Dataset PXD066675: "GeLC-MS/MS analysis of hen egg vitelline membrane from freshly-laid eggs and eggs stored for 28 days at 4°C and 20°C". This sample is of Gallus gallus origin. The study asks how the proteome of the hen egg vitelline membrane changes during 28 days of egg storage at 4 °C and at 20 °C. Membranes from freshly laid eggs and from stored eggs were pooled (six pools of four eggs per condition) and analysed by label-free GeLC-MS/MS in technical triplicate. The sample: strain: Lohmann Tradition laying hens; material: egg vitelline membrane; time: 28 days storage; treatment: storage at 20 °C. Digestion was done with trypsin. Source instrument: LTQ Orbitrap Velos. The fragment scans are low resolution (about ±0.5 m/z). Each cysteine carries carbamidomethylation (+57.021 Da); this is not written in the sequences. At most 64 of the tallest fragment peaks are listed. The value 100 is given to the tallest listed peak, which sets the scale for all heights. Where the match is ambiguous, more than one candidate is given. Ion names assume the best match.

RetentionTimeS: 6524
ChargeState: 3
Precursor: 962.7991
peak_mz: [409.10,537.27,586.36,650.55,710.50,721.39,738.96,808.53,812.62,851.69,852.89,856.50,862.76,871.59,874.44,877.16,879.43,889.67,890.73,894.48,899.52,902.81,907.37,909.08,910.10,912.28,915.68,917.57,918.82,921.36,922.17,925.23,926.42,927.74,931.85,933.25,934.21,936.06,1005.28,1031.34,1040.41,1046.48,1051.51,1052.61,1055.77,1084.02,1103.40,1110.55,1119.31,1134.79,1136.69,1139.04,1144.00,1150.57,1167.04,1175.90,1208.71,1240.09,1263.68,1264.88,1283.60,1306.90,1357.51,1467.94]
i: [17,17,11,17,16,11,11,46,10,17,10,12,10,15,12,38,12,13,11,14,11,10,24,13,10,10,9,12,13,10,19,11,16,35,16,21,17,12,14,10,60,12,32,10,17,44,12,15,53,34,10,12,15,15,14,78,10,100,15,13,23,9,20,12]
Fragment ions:
409.10 → y3 +SM(+15.99)R
537.27 → y4 +Q
650.55 → y5 +I
721.39 → y6 +A
808.53 → y7 +S
1134.79 → y9 +YY
1263.68 → y10 +E
1467.94 → y12 +GF
1306.90 → b11
710.50 → b12^2 +L
738.96 → b13^2 +G
812.62 → b14^2 +F
877.16 → b15^2 +E
1040.41 → b17^2 +YY
1119.31 → b19^2 +SA
1175.90 → b20^2 +I
1240.09 → b21^2 +Q
1283.60 → b22^2 +S
1031.34 → b17-H2O^2
1264.88 → y10 M+1
Proposed peptides:
  RVPSLM(+15.99)DSQLYLGFEYYSAIQSM(+15.99)R [0.99]
PTMs: oxidation on M6 and oxidation on M23 | Molecular formula: C128H196N32O40S2 | Monoisotopic mass: 2885.3728 Da | Matched intensity: 47% | Residues whose order the peaks leave open: R1-Y11, M23-R24